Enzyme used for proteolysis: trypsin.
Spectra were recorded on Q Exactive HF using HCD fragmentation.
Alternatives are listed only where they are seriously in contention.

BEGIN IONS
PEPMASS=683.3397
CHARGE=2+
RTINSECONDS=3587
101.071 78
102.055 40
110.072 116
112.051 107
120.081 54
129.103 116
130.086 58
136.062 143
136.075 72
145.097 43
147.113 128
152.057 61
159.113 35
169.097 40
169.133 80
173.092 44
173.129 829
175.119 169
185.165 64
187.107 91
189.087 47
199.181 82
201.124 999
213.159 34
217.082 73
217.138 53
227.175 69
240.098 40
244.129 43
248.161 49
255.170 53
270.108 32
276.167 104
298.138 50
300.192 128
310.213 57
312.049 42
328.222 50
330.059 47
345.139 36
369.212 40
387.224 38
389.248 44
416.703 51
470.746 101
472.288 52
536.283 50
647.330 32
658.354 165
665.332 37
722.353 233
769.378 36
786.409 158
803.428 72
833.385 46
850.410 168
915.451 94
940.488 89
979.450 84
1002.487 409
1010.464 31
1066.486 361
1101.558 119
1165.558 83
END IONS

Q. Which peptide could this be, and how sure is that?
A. SLVSEQGEM[Oxidation]ITR
Confidence: 0.99

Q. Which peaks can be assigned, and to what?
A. 201.124 [b(2)], 173.129 [a(2)], 1002.487 [y(9)-64], 1066.486 [y(9)], 722.353 [y(6)], 175.119 [y(1)], 850.410 [y(7)], 658.354 [y(6)-64], 786.409 [y(7)-64], 300.192 [b(3)], 1101.558 [y(10)-64], 276.167 [y(2)], 915.451 [y(8)-64], 187.107 [internal-VS], 979.450 [y(8)], 1165.558 [y(10)], 101.071 [imm Q], 217.082 [internal-SE], 185.165 [internal-LV-28], 472.288 [y(4)-64], 416.703 [y(7)-18^2+], 536.283 [y(4)], 189.087 [internal-SE-28], 833.385 [y(7)-17], 389.248 [y(3)], 102.055 [imm E], 169.097 [internal-VS-18], 369.212 [b(4)-18], 387.224 [b(4)], 665.332 [y(5)], 345.139 [internal-SEQ], 159.113 [internal-VS-28], 213.159 [internal-LV]